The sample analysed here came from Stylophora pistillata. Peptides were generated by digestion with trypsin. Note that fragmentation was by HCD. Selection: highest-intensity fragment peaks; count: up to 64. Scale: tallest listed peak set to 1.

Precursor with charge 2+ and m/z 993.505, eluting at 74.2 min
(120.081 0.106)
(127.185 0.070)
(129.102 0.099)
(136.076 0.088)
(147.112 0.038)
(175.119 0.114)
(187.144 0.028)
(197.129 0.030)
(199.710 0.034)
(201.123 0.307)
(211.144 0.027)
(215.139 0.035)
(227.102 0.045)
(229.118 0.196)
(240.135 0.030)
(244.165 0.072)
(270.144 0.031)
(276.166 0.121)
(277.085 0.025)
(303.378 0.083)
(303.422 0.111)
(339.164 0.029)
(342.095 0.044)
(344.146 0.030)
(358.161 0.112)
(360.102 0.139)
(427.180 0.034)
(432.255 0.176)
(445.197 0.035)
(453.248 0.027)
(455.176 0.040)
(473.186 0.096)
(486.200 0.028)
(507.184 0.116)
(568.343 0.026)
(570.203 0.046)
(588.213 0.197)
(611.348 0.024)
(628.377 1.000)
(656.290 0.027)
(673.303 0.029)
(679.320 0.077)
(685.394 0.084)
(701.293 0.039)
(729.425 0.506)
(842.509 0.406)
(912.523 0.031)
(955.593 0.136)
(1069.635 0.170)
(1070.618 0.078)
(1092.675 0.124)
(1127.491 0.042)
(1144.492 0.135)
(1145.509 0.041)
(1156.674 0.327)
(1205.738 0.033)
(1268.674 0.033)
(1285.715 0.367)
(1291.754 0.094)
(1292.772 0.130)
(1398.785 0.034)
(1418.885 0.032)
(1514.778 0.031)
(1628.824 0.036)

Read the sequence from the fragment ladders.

The precursor ion at m/z 993.505 carries charge 2+, so its neutral mass is 1984.995 Da.

y ladder as read from the C-terminus, with water plus a proton (19.018) as the base:
y1 175.119: +156.101 = R
y2 276.166: +101.047 = T
y ion 432.255: +156.089 = a mass that would fit R, or G + V
y ion 628.377: +196.122 = a mass that would fit P + V
y ion 729.425: +101.048 = T
y ion 842.509: +113.084 = L/I
y ion 955.593: +113.084 = L/I
y ion 1069.635: +114.042 = N
y ion 1156.674: +87.039 = S
y ion 1285.715: +129.041 = E
y ion 1398.785: +113.070 = L/I
Delta (MH+ - last y): 587.22 = unidentified residues

b series, read from the N-terminus, beginning at a proton (1.007):
b2 229.118: +228.111 = a mass that would fit D + L/I, or E + V, or M + P
b3 358.161: +129.043 = E
b4 473.186: +115.025 = D
b5 588.213: +115.027 = D
b6 701.293: +113.080 = L/I
b ion 1144.492: +443.199 = unidentified residues

Reading, N- to C-terminus: {228.111}EDDLESNLLT{196.122}{156.089}TR (unresolved stretches are given as masses). L is written for L/I.

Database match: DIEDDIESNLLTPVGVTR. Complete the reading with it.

228.111: DI, 228.111 by calculation
196.122: PV, 196.121 by calculation
156.089: GV, 156.090 by calculation
The whole peptide comes to 1984.995 Da, against 1984.995 measured.

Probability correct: 0.99
Peak labels: y6 (628.377), y7 (729.425), y8 (842.509), y12 (1285.715), y11 (1156.674), a2 (201.123), b5 (588.213), b2 (229.118), y4 (432.255), y10 (1069.635), internal EDD (360.102), y9 (955.593), b10 (1144.492), y2 (276.166), y1 (175.119), b3 (358.161), b4 (473.186), b5-H2O (570.203), internal EDD-H2O (342.095), b4-H2O (455.176), b6 (701.293), internal LT (215.139), y13 (1398.785), y12-NH3 (1268.674), internal PV (197.129), internal DDI (344.146), a6 (673.303), internal LT-CO (187.144), y6-NH3 (611.348)